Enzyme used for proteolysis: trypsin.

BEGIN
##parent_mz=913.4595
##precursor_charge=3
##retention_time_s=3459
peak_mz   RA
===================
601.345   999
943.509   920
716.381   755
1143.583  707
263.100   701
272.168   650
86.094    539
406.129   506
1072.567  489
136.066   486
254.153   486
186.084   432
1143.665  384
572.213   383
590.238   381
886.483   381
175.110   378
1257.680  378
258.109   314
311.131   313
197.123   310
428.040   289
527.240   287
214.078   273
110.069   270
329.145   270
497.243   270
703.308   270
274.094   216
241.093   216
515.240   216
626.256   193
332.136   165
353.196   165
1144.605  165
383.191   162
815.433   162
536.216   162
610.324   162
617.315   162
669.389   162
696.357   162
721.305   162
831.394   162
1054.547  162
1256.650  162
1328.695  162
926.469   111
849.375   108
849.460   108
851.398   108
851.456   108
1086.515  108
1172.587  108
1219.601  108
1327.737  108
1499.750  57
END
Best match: EFM(ox)TTLQTGDLGTAIAEGAVDNAQLR
Reliability: good
Also possible: none found
Modifications: oxidation on M3; Monoisotopic mass: 2737.3229 Da; Precursor error: +12.3 ppm; Matched intensity: 46%; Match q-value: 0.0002; Neutral mass: 2737.357 Da; Residues whose order the peaks leave open: E1-T5, L6-T13, N22-R26
Fragment assignments: 86.094 -> L/I immonium; 254.153 -> int. LGT-H2O; 258.109 -> int. AEG; 272.168 -> int. LGT; 329.145 -> int. VDN; 601.345 -> y5; 626.256 -> b5; 716.381 -> y6; 721.305 -> b6-H2O; 815.433 -> y7; 849.375 -> b7-H2O; 886.483 -> y8; 926.469 -> y9-NH3; 943.509 -> y9; 1054.547 -> y10-H2O; 1072.567 -> y10; 1143.583 -> y11; 1144.605 -> y11 13C; 1256.650 -> y12; 1327.737 -> y13